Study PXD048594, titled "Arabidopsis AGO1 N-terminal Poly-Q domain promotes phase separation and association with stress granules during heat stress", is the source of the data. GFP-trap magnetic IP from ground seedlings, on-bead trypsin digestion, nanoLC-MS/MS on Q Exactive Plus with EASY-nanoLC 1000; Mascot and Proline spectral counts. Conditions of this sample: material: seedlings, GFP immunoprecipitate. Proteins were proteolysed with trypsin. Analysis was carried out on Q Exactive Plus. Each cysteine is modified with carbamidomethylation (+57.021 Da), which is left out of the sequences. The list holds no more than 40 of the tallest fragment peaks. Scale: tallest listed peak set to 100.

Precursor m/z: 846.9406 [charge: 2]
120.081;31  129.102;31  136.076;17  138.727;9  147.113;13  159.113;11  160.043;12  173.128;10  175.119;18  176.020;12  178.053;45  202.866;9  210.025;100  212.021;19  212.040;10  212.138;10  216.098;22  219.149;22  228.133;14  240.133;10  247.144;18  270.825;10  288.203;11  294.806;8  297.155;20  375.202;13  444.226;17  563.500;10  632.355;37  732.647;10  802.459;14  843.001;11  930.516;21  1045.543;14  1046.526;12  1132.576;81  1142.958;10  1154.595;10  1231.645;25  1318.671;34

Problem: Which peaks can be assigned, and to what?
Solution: 120.081 immonium F, 175.119 y1, 216.098 internal QS, 219.149 a2, 228.133 internal VQ, 247.144 b2, 288.203 y2, 375.202 b3, 444.226 b4-H2O, 632.355 y6, 802.459 y8, 930.516 y9, 1045.543 y10, 1132.576 y11, 1231.645 y12, 1318.671 y13

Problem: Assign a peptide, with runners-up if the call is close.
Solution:
#1 FVQSVSDQAVGMGVIR: firm